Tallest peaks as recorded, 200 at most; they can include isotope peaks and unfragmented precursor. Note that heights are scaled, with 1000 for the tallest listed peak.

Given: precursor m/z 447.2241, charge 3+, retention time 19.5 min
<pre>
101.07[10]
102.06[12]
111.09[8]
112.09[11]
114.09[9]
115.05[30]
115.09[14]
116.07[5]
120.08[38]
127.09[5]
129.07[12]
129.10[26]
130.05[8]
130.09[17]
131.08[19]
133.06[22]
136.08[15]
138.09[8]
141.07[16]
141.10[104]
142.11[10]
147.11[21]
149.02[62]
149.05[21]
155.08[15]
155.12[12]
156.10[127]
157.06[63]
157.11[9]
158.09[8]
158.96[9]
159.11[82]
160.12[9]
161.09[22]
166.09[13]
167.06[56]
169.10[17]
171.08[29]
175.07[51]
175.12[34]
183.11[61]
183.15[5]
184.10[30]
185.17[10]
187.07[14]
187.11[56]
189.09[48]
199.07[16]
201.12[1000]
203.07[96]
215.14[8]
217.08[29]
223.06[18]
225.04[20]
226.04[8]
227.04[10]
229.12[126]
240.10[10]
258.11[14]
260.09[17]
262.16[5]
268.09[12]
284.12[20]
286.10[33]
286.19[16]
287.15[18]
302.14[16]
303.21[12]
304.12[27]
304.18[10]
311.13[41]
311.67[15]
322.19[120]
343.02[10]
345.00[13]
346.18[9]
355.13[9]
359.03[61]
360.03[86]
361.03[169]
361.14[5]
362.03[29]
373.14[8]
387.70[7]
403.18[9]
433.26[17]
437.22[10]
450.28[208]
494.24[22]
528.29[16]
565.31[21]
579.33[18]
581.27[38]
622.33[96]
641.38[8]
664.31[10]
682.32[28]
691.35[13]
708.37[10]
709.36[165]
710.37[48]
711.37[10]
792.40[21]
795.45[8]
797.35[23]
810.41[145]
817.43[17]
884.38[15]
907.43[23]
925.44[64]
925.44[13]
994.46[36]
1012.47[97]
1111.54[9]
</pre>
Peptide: DIVSDTSGDFRK, 99%
Calculated monoisotopic mass: 1338.6416 Da
Mass error: +6.6 ppm
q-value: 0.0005
Order not fixed by the main ion series: D1-I2
Labelled peaks:
a2	201.12
y3	450.28
y6	709.36
y7	810.41
b2	229.12
y9	1012.47
y5	622.33
int. SD	203.07
int. VS-CO	159.11
y8	925.44
int. VS	187.11
int. SD-CO	175.07
int. TS	189.09
y6+i	710.37
Imm-F	120.08
y9-H2O	994.46
int. SDT-H2O	286.10
int. TS-H2O	171.08
int. DT	217.08
int. SDT	304.12
y1-H2O	129.10
y8-H2O	907.43
int. TS-CO	161.09
y1	147.11
y4	565.31
y7-H2O	792.40
int. VSD-H2O	284.12
int. SGD	260.09
int. VS-H2O	169.10
y1-NH3	130.09
y3-NH3	433.26
int. VSD	302.14
int. DT-H2O	199.07
y2-NH3	286.19
y5^2	311.67
y6-H2O	691.35
y2	303.21
Imm-R-NH3	112.09
y6+2i	711.37
int. FR	304.18
y10	1111.54
int. VS-CO+i	160.12
int. VSDT	403.18
y6-H2O^2	346.18
int. DTSG	361.14

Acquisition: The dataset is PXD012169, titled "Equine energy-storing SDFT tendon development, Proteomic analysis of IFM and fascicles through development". Biological source: Equus caballus. Conditions of this sample: material: superficial digital flexor tendon interfascicular matrix. Digest: trypsin. Mass spectrometer: Q Exactive.